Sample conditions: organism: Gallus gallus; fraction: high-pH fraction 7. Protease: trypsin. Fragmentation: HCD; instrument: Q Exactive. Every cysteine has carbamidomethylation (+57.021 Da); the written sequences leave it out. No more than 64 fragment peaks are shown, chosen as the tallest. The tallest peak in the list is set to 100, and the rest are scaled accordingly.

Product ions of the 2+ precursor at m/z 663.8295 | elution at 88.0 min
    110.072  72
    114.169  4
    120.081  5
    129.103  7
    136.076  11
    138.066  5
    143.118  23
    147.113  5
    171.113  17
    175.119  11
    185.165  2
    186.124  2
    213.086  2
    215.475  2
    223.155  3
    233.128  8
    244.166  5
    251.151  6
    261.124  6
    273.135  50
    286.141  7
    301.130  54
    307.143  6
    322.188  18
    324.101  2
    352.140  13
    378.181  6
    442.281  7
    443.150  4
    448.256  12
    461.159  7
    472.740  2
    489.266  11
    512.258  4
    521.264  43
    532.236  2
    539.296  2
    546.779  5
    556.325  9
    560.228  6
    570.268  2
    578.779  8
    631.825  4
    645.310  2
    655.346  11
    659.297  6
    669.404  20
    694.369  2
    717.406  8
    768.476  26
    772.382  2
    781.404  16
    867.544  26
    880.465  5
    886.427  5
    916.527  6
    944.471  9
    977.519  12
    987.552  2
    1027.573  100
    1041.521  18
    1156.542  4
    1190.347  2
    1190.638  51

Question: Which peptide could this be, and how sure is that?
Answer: GLDPYSM(ox)FRPK, probability 0.99

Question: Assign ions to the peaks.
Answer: [(120.081, "immonium F"), (129.103, "y1-H2O"), (136.076, "immonium Y"), (143.118, "a2"), (147.113, "y1"), (171.113, "b2"), (244.166, "y2"), (286.141, "b3"), (472.740, "y7(2+)"), (489.266, "y8-CH4SO(2+)"), (512.258, "y8-H2O(2+)"), (521.264, "y8(2+)"), (546.779, "y9-CH4SO(2+)"), (570.268, "y9-NH3(2+)"), (578.779, "y9(2+)"), (694.369, "y5"), (717.406, "y6-CH4SO"), (781.404, "y6"), (880.465, "y7-CH4SO"), (944.471, "y7"), (977.519, "y8-CH4SO"), (1041.521, "y8"), (1156.542, "y9")]

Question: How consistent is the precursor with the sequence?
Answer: Against the calculated m/z of 663.8292, the error is +0.5 ppm.